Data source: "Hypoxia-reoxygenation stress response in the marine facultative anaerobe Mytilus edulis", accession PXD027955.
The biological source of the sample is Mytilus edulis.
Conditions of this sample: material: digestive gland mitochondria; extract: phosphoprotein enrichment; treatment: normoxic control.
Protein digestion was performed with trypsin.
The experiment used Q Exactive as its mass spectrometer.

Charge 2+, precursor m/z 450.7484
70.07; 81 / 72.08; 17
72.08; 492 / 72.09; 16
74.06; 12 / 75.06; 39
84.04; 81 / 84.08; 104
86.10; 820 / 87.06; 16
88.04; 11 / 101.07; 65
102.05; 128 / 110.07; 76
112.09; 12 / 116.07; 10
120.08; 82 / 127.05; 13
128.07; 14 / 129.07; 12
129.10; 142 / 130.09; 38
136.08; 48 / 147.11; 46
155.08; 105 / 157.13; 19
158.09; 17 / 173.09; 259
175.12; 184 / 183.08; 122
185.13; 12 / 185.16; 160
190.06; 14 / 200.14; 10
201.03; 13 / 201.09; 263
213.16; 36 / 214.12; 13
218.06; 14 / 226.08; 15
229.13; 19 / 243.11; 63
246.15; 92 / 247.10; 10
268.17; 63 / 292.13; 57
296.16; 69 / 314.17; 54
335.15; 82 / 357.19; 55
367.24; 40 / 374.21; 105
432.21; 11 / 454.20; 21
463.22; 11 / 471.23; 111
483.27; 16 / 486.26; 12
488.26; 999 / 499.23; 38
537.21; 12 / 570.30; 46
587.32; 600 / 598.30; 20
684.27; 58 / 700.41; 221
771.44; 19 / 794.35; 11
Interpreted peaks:
m/z 175.12: y1 +R
m/z 246.15: y2 +A
m/z 374.21: y3 +Q
m/z 488.26: y4 +N
m/z 587.32: y5 +V
m/z 700.41: y6 +L
m/z 771.44: y7 +A
m/z 201.09: b2 +EA
m/z 314.17: b3 +L
m/z 158.09: y1-17
m/z 229.13: y2-17
m/z 357.19: y3-17
m/z 471.23: y4-17
m/z 570.30: y5-17
m/z 183.08: b2-18
m/z 296.16: b3-18
m/z 102.05: a1
m/z 173.09: a2
m/z 157.13: internal AL-28
m/z 185.13: internal AL
m/z 185.16: internal LV-28
m/z 213.16: internal LV
m/z 214.12: internal VN
m/z 243.11: internal NQ
m/z 72.08: Imm-V
m/z 84.04: Imm-E-18
m/z 86.10: Imm-L/I
m/z 87.06: Imm-N
m/z 101.07: Imm-Q
m/z 112.09: Imm-R-17
Possible peptides: {"EALVNQAR": 0.99}
PTMs: none
Molecular formula: C37H65N13O13
Calculated mass: 899.4825 Da
Share of listed intensity explained: 79%
Bonds covered: 7 of 7
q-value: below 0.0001
Protein: K Homology domain-containing protein (MEDL_6202, A0A8S3Q657)
Position in protein: 245-252